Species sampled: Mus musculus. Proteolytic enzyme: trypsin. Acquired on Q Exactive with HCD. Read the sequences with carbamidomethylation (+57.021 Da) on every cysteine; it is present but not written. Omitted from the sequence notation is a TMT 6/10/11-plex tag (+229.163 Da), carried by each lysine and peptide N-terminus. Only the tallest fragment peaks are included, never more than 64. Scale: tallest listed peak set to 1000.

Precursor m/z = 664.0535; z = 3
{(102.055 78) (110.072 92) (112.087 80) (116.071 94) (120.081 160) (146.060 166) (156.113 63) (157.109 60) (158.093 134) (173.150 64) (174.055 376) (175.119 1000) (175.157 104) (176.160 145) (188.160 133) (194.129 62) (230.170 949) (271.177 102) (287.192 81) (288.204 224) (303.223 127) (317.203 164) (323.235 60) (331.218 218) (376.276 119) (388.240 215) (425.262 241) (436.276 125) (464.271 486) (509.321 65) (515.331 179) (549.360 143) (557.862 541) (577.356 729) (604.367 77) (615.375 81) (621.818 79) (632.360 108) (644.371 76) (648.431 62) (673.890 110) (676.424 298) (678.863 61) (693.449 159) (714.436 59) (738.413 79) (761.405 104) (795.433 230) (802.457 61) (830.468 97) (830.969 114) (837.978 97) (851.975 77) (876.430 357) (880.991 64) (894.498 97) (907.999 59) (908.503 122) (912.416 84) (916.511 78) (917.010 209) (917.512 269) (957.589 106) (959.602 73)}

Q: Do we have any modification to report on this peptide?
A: No, nothing to report.

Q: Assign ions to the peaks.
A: 102.055 [imm E] | 112.087 [imm R-NH3] | 120.081 [imm F] | 157.109 [y1-H2O] | 158.093 [y1-NH3] | 175.119 [y1] | 230.170 [whole tag] | 271.177 [y2-NH3] | 288.204 [y2] | 303.223 [a1] | 331.218 [b1] | 388.240 [b2] | 515.331 [y4] | 557.862 [y7++] | 604.367 [a4] | 615.375 [y8++] | 632.360 [b4] | 644.371 [y5] | 673.890 [b8++] | 714.436 [int. LKEN] | 738.413 [b9++] | 761.405 [b5] | 795.433 [b10++] | 830.468 [y12++] | 830.969 [y12++ isotope] | 851.975 [b11++] | 876.430 [b6]

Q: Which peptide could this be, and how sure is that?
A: TGPFEDLKENLIR
ID confidence: confident, 99%

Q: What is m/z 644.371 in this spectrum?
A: The peak at m/z 644.371 belongs to y5, i.e. the last 5 residues (ENLIR), charge 1+.

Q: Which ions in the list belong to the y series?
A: y1, y2, y4, y5, y7, y8 and y12.

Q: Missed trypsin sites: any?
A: Yes, 1; the enzyme did not cut after K8.

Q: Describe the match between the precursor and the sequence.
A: m/z calculated: 664.0506. Resulting error: +4.3 ppm.